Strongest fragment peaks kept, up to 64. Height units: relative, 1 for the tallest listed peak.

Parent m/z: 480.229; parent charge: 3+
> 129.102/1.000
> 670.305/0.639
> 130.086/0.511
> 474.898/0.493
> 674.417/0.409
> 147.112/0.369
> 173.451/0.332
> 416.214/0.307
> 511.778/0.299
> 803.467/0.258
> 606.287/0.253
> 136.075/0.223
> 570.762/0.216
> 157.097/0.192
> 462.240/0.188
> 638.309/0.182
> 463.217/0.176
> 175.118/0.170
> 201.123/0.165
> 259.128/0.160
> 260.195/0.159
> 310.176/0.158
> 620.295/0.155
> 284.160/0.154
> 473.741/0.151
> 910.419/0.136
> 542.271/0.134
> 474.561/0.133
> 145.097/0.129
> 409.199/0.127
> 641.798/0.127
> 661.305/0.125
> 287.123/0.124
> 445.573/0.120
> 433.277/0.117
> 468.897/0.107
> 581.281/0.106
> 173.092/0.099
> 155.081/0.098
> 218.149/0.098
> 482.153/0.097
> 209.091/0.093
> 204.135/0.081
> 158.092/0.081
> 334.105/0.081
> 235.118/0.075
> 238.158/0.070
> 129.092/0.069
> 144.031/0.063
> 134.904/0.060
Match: VGAATETEM[+15.9949]K[+58.0055]EAK, favoured, 70%; or another sequence or form, outside chance, 30%
Neutral mass: 1437.665 Da
Peak labels:
y1 147.112
y2 218.149
y7 910.419
y9(2+) 570.762
y10(2+) 606.287
y11(2+) 641.798
y12(2+) 670.305
b2 157.097
y1-17 130.086
y2-17 201.123
y12-64(2+) 638.309
y12-18(2+) 661.305
a2 129.102
parent-17(3+) 474.561
AT-28 internal 145.097
AT-18 internal 155.081
AT internal 173.092

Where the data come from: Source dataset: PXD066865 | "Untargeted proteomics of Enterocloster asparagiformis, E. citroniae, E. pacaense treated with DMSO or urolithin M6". Conditions of this sample: material: cell lysate; treatment: vehicle (DMSO); time: 4 h. Protease: trypsin. Measurements were performed with Orbitrap Fusion as the instrument.